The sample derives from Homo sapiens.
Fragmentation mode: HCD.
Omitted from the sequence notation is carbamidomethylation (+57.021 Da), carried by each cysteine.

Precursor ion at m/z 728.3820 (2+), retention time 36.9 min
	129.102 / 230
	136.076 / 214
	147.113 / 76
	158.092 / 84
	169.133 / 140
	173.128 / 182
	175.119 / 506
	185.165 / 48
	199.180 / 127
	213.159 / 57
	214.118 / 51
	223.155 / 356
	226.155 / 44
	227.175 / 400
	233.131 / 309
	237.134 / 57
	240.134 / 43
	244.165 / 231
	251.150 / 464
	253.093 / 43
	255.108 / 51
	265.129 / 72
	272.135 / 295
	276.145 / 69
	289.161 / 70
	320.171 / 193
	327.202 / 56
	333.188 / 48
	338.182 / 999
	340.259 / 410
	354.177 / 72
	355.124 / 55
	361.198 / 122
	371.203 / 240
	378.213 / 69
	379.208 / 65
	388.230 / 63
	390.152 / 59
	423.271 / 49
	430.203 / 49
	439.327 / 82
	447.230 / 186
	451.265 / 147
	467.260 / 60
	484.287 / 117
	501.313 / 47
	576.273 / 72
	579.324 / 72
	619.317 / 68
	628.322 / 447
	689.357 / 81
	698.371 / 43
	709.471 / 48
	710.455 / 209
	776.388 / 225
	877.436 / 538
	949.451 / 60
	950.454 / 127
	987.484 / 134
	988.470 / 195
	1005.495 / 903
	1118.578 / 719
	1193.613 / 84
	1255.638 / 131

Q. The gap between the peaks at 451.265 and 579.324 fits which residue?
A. The match is glutamine (Q): gap 128.059, residue mass 128.059.

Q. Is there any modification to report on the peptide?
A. Modifications to report: none.

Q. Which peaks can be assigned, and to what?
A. 338.182 is b3 | 1005.495 is y9 | 1118.578 is y10 | 877.436 is y8 | 175.119 is y1 | 251.150 is internal HL | 628.322 is y11++ | 223.155 is internal HL-CO | 776.388 is y7 | 988.470 is y9-NH3 | 320.171 is b3-H2O | 447.230 is y4 | 173.128 is a2 | 451.265 is b4 | 987.484 is y9-H2O | 1255.638 is y11 | 158.092 is y1-NH3 | 689.357 is y6 | 579.324 is b5 | 576.273 is y5 | 619.317 is y11-H2O++ | 379.208 is internal HLQ | 237.134 is internal VH | 430.203 is y4-NH3 | 423.271 is a4 | 333.188 is y3

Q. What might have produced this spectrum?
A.
1. TVHLQTSLENGTR (confidence 99%)

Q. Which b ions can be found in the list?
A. b3, b4 and b5.

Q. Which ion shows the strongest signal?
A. The ion b3 accounts for m/z 338.182: the first 3 residues (TVH), charge 1+.